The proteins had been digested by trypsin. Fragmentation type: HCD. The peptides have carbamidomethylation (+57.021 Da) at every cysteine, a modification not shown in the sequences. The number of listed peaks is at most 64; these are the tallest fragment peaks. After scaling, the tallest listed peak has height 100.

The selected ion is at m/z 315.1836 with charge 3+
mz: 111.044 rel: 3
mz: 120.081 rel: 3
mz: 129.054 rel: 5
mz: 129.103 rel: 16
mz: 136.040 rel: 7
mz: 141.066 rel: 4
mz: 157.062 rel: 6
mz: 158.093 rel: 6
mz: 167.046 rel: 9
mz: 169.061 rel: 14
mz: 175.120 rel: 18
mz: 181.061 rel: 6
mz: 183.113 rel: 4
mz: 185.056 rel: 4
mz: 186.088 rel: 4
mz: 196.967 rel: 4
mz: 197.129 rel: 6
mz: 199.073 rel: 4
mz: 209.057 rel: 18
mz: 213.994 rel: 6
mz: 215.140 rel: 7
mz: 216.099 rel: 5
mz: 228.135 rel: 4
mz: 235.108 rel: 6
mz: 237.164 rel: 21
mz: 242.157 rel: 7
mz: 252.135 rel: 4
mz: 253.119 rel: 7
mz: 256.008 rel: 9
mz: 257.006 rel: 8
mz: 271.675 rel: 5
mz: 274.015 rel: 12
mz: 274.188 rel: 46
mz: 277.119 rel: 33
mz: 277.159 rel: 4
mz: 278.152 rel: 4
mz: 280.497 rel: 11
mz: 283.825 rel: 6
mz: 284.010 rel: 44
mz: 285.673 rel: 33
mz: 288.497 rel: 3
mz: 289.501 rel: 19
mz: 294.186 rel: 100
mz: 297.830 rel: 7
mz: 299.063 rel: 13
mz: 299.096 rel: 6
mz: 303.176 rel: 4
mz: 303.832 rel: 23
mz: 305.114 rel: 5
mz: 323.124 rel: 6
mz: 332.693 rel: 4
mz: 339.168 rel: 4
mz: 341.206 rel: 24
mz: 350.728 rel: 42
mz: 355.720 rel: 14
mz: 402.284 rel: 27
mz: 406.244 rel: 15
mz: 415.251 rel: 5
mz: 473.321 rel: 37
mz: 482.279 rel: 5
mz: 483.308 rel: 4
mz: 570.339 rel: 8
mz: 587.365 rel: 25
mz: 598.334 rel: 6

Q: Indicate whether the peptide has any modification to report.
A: The answer is no.

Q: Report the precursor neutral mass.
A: Applying (m/z − 1.00728) × 3 yields 942.529 Da.

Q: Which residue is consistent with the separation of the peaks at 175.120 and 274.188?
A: They sit 99.068 apart, and that matches valine (V) (residue mass 99.068).

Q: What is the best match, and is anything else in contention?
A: NELNAKVR (prob. 99%)

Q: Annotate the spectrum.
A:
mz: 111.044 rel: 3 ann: ?
mz: 120.081 rel: 3 ann: ?
mz: 129.054 rel: 5 ann: ?
mz: 129.103 rel: 16 ann: ?
mz: 136.040 rel: 7 ann: ?
mz: 141.066 rel: 4 ann: ?
mz: 157.062 rel: 6 ann: ?
mz: 158.093 rel: 6 ann: y1-NH3
mz: 167.046 rel: 9 ann: ?
mz: 169.061 rel: 14 ann: ?
mz: 175.120 rel: 18 ann: y1
mz: 181.061 rel: 6 ann: ?
mz: 183.113 rel: 4 ann: ?
mz: 185.056 rel: 4 ann: ?
mz: 186.088 rel: 4 ann: internal-NA
mz: 196.967 rel: 4 ann: ?
mz: 197.129 rel: 6 ann: ?
mz: 199.073 rel: 4 ann: ?
mz: 209.057 rel: 18 ann: ?
mz: 213.994 rel: 6 ann: ?
mz: 215.140 rel: 7 ann: ?
mz: 216.099 rel: 5 ann: a2
mz: 228.135 rel: 4 ann: internal-LN
mz: 235.108 rel: 6 ann: ?
mz: 237.164 rel: 21 ann: y4++
mz: 242.157 rel: 7 ann: ?
mz: 252.135 rel: 4 ann: ?
mz: 253.119 rel: 7 ann: ?
mz: 256.008 rel: 9 ann: ?
mz: 257.006 rel: 8 ann: ?
mz: 271.675 rel: 5 ann: ?
mz: 274.015 rel: 12 ann: ?
mz: 274.188 rel: 46 ann: y2
mz: 277.119 rel: 33 ann: ?
mz: 277.159 rel: 4 ann: ?
mz: 278.152 rel: 4 ann: ?
mz: 280.497 rel: 11 ann: ?
mz: 283.825 rel: 6 ann: ?
mz: 284.010 rel: 44 ann: ?
mz: 285.673 rel: 33 ann: y5-NH3++
mz: 288.497 rel: 3 ann: ?
mz: 289.501 rel: 19 ann: ?
mz: 294.186 rel: 100 ann: y5++
mz: 297.830 rel: 7 ann: ?
mz: 299.063 rel: 13 ann: ?
mz: 299.096 rel: 6 ann: ?
mz: 303.176 rel: 4 ann: ?
mz: 303.832 rel: 23 ann: ?
mz: 305.114 rel: 5 ann: ?
mz: 323.124 rel: 6 ann: ?
mz: 332.693 rel: 4 ann: ?
mz: 339.168 rel: 4 ann: b3-H2O
mz: 341.206 rel: 24 ann: ?
mz: 350.728 rel: 42 ann: y6++
mz: 355.720 rel: 14 ann: ?
mz: 402.284 rel: 27 ann: y3
mz: 406.244 rel: 15 ann: y7-H2O++
mz: 415.251 rel: 5 ann: y7++
mz: 473.321 rel: 37 ann: y4
mz: 482.279 rel: 5 ann: ?
mz: 483.308 rel: 4 ann: ?
mz: 570.339 rel: 8 ann: y5-NH3
mz: 587.365 rel: 25 ann: y5
mz: 598.334 rel: 6 ann: ?

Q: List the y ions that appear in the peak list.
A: y1, y2, y3, y4, y5, y6 and y7.